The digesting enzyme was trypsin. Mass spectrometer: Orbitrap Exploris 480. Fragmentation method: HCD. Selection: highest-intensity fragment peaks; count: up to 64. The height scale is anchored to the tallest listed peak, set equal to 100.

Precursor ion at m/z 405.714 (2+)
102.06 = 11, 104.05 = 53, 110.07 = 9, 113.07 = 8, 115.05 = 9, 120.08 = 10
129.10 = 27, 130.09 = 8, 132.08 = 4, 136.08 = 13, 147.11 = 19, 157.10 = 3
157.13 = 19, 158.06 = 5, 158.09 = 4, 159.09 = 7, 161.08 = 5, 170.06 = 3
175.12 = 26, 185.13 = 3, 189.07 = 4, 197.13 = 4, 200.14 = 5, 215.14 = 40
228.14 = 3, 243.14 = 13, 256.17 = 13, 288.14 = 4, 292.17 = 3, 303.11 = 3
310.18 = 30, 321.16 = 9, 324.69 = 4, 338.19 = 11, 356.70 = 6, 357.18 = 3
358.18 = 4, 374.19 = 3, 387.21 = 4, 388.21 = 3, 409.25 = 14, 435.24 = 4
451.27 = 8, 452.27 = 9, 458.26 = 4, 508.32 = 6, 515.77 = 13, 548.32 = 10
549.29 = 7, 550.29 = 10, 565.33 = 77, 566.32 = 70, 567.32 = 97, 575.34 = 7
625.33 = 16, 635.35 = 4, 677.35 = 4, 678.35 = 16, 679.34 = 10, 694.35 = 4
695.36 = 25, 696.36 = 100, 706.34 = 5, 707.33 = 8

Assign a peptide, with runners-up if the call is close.
GGMGVVYK
P(correct): 0.99

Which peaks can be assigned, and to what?
147.11 → y1 +K
310.18 → y2 +Y
409.25 → y3 +V
508.32 → y4 +V
565.33 → y5 +G
115.05 → b2 +GG
303.11 → b4 +MG
129.10 → y1-18
130.09 → y1-17
292.17 → y2-18
256.17 → internal GVV
288.14 → internal MGV
387.21 → internal MGVV
104.05 → M immonium
136.08 → Y immonium

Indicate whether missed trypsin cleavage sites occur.
The peptide contains none.

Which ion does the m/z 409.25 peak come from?
For m/z 409.25, the assignment is y3: the last 3 residues (VYK), charge 1+.

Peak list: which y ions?
y1, y2, y3, y4 and y5.

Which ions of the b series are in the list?
b2 and b4.